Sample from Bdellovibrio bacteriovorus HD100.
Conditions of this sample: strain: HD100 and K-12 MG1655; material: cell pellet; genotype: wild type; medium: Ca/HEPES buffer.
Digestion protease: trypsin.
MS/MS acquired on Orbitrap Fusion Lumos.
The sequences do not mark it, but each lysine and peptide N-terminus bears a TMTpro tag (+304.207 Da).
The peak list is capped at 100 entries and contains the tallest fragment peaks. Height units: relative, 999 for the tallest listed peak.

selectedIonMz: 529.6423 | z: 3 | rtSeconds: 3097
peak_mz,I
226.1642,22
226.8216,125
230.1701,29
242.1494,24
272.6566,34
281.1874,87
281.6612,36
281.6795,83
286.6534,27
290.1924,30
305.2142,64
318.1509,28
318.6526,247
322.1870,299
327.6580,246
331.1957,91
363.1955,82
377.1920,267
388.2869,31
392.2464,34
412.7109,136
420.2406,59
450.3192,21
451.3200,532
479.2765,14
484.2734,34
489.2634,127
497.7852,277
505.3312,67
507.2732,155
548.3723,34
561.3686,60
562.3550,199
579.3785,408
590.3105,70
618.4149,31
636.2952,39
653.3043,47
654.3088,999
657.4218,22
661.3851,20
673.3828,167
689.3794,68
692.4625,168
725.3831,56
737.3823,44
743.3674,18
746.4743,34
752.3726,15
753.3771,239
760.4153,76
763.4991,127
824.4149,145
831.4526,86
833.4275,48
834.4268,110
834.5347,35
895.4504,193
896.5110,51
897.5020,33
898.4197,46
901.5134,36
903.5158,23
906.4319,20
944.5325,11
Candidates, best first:
  DSM(ox)VAALQK: 0.99
Modified residues: oxidation on M3 | Molecular formula: C56[13C]14H121N13[15N]4O21S | Intensity explained: 59% | Bonds covered: 8 of 8 | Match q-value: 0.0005 | Protein: Protease HtpX homolog (htpX, Q6MNG9) | Organism: Bdellovibrio bacteriovorus | Measured neutral mass: 1585.905 Da | Order not fixed by the main ion series: none
Explained peaks: b3 (654.3088); y1 (451.3200); y2 (579.3785); b4 (753.3771); y2-NH3 (562.3550); b6 (895.4504); y3 (692.4625); b2 (507.2732); b5 (824.4149); b2-H2O (489.2634); y4 (763.4991); b6-CH4SO (831.4526); y2-NH3++ (281.6795); b5-CH4SO (760.4153); b3-CH4SO (590.3105); b4-CH4SO (689.3794); cleaved tag (305.2142); y2-H2O (561.3686); b1 (420.2406); a4 (725.3831); b3-H2O (636.2952); y5 (834.5347); y4-NH3 (746.4743); a1 (392.2464); y2++ (290.1924); int M(ox)VA (318.1509); int LQ (242.1494); y1++ (226.1642); a2 (479.2765); b7-CH4SO (944.5325)